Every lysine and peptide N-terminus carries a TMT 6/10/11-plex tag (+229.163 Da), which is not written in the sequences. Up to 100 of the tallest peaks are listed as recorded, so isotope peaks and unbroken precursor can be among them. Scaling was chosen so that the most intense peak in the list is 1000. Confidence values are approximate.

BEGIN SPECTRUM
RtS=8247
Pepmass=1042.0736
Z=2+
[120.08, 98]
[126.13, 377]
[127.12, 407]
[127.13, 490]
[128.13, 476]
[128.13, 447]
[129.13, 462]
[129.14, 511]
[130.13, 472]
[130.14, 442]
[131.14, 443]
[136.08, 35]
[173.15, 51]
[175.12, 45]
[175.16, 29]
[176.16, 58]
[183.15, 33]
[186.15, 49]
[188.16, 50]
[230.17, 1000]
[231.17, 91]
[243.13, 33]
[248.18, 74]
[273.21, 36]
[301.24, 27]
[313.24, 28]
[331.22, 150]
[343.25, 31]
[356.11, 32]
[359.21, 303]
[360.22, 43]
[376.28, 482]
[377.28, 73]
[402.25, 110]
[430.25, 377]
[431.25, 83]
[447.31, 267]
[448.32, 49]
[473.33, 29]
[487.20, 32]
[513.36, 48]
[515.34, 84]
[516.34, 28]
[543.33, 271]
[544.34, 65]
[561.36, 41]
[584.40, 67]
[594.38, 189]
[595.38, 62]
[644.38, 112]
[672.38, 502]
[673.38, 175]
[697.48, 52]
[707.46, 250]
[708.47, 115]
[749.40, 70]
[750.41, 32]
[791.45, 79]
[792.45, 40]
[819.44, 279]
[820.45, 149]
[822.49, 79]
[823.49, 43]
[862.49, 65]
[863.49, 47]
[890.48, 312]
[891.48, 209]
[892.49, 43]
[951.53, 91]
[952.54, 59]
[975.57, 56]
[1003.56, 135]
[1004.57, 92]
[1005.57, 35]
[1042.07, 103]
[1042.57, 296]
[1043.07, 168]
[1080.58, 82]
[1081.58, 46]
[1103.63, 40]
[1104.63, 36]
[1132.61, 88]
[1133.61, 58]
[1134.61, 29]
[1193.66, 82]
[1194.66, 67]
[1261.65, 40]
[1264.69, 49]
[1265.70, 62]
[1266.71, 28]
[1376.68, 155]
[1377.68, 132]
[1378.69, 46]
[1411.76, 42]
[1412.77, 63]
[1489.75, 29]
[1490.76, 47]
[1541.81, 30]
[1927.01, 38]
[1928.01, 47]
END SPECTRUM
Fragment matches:
230.17	tag ion
129.14	tag reporter
672.38	b4
127.13	tag reporter
376.28	y1
128.13	tag reporter
130.13	tag reporter
129.13	tag reporter
128.13	tag reporter
131.14	tag reporter
130.14	tag reporter
127.12	tag reporter
430.25	b2
126.13	tag reporter
890.48	b6
359.21	b1
819.44	b5
543.33	b3
447.31	y2
707.46	y4
891.48	b6 iso1
594.38	y3
673.38	b4 iso1
1376.68	b10
331.22	a1
820.45	b5 iso1
1003.56	b7
1377.68	b10 iso1
708.47	y4 iso1
644.38	a4
402.25	a2
1042.07	precursor(2+)
120.08	imm F
1004.57	b7 iso1
951.53	y6
231.17	tag ion iso1
1132.61	b8
515.34	a3
431.25	b2 iso1
1080.58	y7
1193.66	y8
791.45	a5
822.49	y5
377.28	y1 iso1
1194.66	y8 iso1
544.34	b3 iso1
862.49	a6
1412.77	y10 iso1
1265.70	y9 iso1
595.38	y3 iso1
952.54	y6 iso1
1133.61	b8 iso1
975.57	a7
448.32	y2 iso1
1264.69	y9
1490.76	b11 iso1
863.49	a6 iso1
1378.69	b10 iso2
1081.58	y7 iso1
823.49	y5 iso1
892.49	b6 iso2
360.22	b1 iso1
1411.76	y10
792.45	a5 iso1
1261.65	b9
1005.57	b7 iso2
243.13	internal-LE
487.20	internal-LEED
1489.75	b11
1134.61	b8 iso2
516.34	a3 iso1
1266.71	y9 iso2
Top hit: EALEFALEEDLFAK, very high
PTMs: only the fixed ones
Elemental formula: C91[13C]8H153N17[15N]2O29
Theoretical neutral mass: 2082.1291 Da
Bond coverage: 13 of 13
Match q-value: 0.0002
Protein: Piezo-type mechanosensitive ion channel component (Piezo, M9MSG8)
Residues: 2489-2502
Measured neutral mass: 2082.133 Da
Stretches of unproven order: none

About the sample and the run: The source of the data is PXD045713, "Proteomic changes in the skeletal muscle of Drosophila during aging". The biological source of the sample is Drosophila melanogaster. Experimental condition: run type: fraction series; strain: w1118; material: thorax (skeletal muscle), male; mixed conditions: age 1 week and 8 weeks; fraction: 13. The digestion used trypsin. Acquisition: HCD on Orbitrap Fusion.